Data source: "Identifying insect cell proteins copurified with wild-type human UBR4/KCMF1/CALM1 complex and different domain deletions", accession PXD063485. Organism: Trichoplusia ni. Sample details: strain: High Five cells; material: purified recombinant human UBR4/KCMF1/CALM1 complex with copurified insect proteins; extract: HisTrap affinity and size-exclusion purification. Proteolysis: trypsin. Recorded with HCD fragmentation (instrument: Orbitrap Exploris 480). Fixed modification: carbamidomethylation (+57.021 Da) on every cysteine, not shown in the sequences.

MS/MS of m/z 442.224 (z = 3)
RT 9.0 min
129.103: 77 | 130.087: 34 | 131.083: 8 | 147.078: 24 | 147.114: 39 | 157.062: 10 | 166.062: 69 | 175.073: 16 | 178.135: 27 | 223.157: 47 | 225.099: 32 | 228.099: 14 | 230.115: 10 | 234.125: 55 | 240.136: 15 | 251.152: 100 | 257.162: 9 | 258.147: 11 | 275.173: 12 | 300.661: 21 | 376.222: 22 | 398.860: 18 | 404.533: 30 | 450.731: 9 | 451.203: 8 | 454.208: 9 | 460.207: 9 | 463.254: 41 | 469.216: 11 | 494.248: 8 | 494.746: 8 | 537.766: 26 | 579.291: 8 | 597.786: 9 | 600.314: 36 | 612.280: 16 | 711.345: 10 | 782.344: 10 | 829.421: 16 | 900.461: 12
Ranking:
#1 LHSSATQHSTQK - almost certain
Elemental formula: C54H89N19O20
Monoisotopic mass: 1323.6531 Da
Cleavages seen: 10 of 11
Protein's organism: Trichoplusia ni
Observed mass: 1323.650 Da
Cleavage: one end was not made by the enzyme
Residues the ladder does not order: T6-Q7
Explained peaks:
- y1-H2O, 129.103
- y1-NH3, 130.087
- int. SS-CO, 147.078
- y1, 147.114
- int. SS-H2O, 157.062
- int. SS, 175.073
- a2, 223.157
- int. HS, 225.099
- int. TQ, 230.115
- b2, 251.152
- y2-H2O, 257.162
- y2-NH3, 258.147
- y2, 275.173
- y5^2, 300.661
- y3, 376.222
- y11^3, 404.533
- y8^2, 450.731
- int. TQHS, 454.208
- y4, 463.254
- y9^2, 494.248
- y9^2+i, 494.746
- y10^2, 537.766
- b6-H2O, 579.291
- y11-NH3^2, 597.786
- y5, 600.314
- y6-NH3, 711.345
- y7, 829.421
- y8, 900.461